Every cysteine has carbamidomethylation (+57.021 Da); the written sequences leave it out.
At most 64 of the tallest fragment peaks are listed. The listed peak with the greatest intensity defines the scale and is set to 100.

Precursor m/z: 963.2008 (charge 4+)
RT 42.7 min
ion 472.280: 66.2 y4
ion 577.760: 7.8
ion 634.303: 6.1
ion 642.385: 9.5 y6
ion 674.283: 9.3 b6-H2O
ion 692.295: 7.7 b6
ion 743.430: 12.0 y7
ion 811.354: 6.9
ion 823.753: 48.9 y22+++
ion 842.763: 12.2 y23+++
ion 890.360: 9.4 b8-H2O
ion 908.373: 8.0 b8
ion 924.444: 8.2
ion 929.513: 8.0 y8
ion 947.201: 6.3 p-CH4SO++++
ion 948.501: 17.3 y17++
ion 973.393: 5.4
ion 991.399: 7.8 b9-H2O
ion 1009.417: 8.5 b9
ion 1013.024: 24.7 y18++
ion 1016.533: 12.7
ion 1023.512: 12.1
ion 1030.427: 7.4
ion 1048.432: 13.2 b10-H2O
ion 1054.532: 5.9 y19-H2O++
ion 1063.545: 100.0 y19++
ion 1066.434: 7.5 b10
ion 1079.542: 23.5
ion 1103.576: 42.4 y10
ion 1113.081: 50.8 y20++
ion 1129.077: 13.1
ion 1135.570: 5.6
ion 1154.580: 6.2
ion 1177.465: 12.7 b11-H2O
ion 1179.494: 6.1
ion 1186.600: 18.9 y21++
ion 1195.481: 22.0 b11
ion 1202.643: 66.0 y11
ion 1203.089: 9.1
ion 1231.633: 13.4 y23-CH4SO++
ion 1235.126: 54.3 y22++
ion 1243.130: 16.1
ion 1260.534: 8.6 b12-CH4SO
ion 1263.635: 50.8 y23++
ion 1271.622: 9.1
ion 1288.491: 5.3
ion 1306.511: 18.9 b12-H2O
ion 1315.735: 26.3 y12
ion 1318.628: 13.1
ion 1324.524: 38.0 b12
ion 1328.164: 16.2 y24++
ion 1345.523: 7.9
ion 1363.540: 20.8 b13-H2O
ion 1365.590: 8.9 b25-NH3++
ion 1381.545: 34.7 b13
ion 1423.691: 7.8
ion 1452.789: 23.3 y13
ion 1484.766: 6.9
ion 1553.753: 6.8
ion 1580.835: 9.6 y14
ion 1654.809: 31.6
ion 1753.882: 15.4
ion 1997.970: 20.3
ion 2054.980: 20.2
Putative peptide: EM(ox)SKAESETGEEGPM(ox)VTESDIQHIVSSWTGIPVEK 99%
Monoisotopic mass: 3848.7608 Da
Precursor error: +3.4 ppm
Matched intensity: 76%
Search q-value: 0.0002
Protein's organism: Arabidopsis thaliana
Measured neutral mass: 3848.774 Da
Order taken from the database: E1-E6, S7-E8, S19-I21, G30-I31, P32-K35

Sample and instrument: Organism(s): Arabidopsis thaliana. Sample details: material: rosette leaf, StrepTactin affinity eluate. Enzymatic digestion was performed using trypsin. Recorded on Q Exactive.